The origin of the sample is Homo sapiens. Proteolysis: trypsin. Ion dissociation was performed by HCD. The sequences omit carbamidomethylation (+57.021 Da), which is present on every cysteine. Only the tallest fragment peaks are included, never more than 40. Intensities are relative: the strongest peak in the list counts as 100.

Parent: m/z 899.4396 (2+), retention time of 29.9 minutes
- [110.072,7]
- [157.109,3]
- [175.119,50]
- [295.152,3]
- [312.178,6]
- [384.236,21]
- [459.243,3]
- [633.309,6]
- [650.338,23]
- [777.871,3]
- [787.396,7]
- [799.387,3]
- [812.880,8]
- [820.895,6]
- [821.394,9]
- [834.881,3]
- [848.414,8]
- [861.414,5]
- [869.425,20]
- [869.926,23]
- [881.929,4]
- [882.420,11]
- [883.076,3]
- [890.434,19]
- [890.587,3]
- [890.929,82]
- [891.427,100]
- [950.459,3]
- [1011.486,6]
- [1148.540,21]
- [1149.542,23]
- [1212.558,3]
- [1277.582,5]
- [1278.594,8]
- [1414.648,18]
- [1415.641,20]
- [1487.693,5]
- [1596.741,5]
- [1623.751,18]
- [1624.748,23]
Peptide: INRHEHYFNQFHR (99%)
Precursor error: +2.2 ppm
Matched intensity: 81%
Bonds covered: 8 of 12
Protein: Calreticulin-3 (CALR3, Q96L12)
Protein's organism: Homo sapiens
Precursor neutral mass: 1796.865 Da
Ions assigned: 891.427: precursor-NH3++ M+1; 890.929: precursor-NH3++; 175.119: y1; 1624.748: b12 M+1; 650.338: b5; 1149.542: y8 M+1; 1148.540: y8; 384.236: b3; 1415.641: y10 M+1; 890.434: precursor-H2O++; 1623.751: b12; 1414.648: y10; 1278.594: y9 M+1; 848.414: y6; 110.072: imm. H; 787.396: b6; 1011.486: y7; 312.178: y2; 633.309: b5-NH3; 1277.582: y9; 157.109: y1-H2O; 295.152: y2-NH3; 950.459: b7; 459.243: y3